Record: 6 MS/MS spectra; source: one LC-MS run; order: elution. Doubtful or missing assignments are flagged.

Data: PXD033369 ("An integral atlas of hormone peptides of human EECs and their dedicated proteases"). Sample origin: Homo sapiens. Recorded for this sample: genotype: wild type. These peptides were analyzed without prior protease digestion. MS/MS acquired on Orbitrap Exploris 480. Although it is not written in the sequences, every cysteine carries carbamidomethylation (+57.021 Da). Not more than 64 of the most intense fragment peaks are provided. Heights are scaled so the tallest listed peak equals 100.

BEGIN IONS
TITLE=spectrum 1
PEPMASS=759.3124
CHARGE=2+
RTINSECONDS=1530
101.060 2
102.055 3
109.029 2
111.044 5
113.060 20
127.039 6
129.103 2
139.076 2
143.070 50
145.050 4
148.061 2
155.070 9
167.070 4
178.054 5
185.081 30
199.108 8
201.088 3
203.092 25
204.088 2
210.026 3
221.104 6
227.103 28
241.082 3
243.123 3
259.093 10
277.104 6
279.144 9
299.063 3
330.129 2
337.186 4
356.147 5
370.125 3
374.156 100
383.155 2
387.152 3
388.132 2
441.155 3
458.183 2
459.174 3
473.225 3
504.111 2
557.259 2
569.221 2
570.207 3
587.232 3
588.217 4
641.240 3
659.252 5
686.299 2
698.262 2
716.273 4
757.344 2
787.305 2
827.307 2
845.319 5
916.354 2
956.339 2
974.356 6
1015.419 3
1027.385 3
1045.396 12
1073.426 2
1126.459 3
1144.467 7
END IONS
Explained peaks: 148.06: y1, 277.10: y2, 374.16: y3, 473.23: y4, 259.09: b2, 388.13: b3, 459.17: b4, 588.22: b5, 659.25: b6, 716.27: b7, 845.32: b8, 974.36: b9, 1045.40: b10, 1144.47: b11, 356.15: y3-H2O, 241.08: b2-H2O, 370.13: b3-H2O, 570.21: b5-H2O, 641.24: b6-H2O, 698.26: b7-H2O, 827.31: b8-H2O, 1027.39: b10-H2O, 1126.46: b11-H2O, 102.06: a1, 199.11: PE-CO internal, 201.09: EA internal, 227.10: PE internal, 330.13: EEA internal, 387.15: EAGE internal
Candidate: EEEAEAGEEAVPEE - firm
Chemical formula: C61H92N14O31
Bonds covered: 12 of 13

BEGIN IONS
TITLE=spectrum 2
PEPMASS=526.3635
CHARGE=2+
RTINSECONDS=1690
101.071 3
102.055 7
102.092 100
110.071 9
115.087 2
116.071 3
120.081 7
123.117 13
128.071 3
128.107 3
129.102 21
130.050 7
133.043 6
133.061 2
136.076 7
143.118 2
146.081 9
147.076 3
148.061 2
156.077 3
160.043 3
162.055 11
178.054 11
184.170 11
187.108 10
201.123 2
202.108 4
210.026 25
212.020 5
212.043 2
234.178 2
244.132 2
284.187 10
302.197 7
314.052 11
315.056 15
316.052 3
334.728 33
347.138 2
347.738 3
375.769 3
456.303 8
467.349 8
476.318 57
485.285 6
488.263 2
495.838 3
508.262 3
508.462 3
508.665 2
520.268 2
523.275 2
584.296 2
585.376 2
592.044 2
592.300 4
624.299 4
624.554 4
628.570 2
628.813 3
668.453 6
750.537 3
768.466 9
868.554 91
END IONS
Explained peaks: no ion series assigned
Candidate: none found

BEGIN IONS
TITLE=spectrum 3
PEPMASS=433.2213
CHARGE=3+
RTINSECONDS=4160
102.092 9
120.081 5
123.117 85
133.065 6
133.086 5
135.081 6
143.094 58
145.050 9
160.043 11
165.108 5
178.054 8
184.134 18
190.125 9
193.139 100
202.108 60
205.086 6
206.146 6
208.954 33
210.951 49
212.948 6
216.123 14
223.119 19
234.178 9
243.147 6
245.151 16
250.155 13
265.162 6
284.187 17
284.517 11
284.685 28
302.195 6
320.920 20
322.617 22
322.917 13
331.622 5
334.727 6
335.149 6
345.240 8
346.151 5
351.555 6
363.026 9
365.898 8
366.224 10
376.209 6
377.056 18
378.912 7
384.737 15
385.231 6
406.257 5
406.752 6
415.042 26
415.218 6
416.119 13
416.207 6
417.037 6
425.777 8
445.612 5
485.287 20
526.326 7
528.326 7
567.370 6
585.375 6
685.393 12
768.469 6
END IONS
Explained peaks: no ion series assigned
Candidate: none found

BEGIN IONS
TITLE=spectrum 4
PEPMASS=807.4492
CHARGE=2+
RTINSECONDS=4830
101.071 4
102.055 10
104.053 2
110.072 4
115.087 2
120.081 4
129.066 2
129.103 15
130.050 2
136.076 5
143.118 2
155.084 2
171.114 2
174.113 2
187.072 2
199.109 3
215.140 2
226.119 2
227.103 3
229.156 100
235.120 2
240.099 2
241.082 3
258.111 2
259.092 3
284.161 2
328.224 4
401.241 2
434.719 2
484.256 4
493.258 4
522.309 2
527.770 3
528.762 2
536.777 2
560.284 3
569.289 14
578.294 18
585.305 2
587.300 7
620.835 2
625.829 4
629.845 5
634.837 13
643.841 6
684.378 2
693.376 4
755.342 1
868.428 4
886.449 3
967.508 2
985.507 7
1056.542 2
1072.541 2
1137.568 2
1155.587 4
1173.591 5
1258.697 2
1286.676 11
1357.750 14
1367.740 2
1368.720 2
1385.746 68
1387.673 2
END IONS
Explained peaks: 229.16: y2, 328.22: y3, 258.11: b2, 886.45: b9, 985.51: b10, 493.26: b10(2+), 1072.54: b11, 536.78: b11(2+), 1173.59: b12, 587.30: b12(2+), 1286.68: b13, 643.84: b13(2+), 1385.75: b14, 693.38: b14(2+), 240.10: b2-H2O, 241.08: b2-NH3, 755.34: b8-H2O, 868.43: b9-H2O, 434.72: b9-H2O(2+), 967.51: b10-H2O, 484.26: b10-H2O(2+), 527.77: b11-H2O(2+), 1155.59: b12-H2O, 578.29: b12-H2O(2+), 634.84: b13-H2O(2+), 1367.74: b14-H2O, 1368.72: b14-NH3, 102.06: a1, 1357.75: a14, 215.14: TL internal, 401.24: LVST internal, 101.07: immonium Q
Candidate: EQGGSSRALVSTLVPL - good
Chemical formula: C69H120N20O24
Bonds covered: 7 of 15

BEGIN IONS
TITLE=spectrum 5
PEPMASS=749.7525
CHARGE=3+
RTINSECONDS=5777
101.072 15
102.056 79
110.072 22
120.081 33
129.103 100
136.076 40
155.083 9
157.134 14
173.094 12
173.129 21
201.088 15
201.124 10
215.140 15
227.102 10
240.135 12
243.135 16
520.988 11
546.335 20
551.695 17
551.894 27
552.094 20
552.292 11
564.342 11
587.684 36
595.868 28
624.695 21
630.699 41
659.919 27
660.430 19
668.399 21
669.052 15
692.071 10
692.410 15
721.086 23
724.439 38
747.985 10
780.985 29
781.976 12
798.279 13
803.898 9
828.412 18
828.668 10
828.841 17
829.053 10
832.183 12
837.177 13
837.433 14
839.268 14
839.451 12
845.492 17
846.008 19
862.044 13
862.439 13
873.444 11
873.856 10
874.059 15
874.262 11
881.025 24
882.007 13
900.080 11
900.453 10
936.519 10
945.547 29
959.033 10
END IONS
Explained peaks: no ion series assigned
Candidate: unknown

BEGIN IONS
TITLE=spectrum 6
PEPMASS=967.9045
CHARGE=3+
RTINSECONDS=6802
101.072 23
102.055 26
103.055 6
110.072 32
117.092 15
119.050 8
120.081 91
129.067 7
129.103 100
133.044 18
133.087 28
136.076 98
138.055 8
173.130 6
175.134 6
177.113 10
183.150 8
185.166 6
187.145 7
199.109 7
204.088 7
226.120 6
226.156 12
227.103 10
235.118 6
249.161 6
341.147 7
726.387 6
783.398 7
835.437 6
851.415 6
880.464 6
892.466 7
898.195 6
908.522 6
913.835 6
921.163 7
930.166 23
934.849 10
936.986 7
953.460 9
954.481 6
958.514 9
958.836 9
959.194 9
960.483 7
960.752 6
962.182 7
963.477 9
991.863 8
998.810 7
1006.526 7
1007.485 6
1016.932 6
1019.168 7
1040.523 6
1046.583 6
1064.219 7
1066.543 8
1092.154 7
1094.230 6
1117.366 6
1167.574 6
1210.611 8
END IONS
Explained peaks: no ion series assigned
Candidate: unassigned